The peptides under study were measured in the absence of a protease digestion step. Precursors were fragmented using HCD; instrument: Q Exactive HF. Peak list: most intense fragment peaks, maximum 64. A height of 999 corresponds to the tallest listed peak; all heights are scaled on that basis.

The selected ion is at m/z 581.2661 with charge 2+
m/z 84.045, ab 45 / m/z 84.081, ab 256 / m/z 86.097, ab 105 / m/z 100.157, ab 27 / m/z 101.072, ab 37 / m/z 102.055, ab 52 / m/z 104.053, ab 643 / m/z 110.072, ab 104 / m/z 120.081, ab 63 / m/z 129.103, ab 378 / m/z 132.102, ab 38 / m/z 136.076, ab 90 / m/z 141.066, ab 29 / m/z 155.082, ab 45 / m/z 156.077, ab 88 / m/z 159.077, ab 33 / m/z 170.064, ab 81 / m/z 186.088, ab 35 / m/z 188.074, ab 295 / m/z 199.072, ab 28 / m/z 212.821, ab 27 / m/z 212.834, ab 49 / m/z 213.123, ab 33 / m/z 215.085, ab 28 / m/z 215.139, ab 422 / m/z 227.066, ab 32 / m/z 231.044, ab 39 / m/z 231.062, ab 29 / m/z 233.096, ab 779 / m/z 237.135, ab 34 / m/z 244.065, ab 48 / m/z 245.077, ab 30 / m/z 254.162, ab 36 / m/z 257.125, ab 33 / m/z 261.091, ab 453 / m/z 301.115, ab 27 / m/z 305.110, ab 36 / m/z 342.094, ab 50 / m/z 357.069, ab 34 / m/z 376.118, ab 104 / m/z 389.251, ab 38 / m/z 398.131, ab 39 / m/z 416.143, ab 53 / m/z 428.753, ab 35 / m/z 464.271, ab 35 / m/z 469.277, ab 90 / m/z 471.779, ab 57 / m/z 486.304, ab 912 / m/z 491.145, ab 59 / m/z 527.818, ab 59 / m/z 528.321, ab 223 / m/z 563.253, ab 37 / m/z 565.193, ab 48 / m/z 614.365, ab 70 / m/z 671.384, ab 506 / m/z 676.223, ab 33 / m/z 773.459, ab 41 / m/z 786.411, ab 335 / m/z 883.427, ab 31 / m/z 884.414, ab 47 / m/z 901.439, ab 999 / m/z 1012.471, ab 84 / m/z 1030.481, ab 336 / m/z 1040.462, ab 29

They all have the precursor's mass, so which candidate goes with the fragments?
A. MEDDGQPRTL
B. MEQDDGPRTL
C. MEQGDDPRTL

It's A: MEDDGQPRTL.

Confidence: 0.99
Assignments: 901.439 is y8, 486.304 is y4, 233.096 is a2, 104.053 is immonium M, 671.384 is y6, 261.091 is b2, 215.139 is y2-18, 1030.481 is y9, 786.411 is y7, 86.097 is immonium L/I, 376.118 is b3, 469.277 is y4-17, 1012.471 is y9-18, 614.365 is y5, 491.145 is b4, 416.143 is internal-DDGQ, 102.055 is immonium E, 884.414 is y8-17, 84.045 is immonium E-18, 389.251 is y3, 132.102 is y1, 101.072 is immonium Q, 254.162 is internal-PR, 186.088 is internal-GQ, 676.223 is b6, 227.066 is internal-ED-18, 883.427 is y8-18, 245.077 is internal-ED, 231.062 is internal-DD, 301.115 is internal-DGQ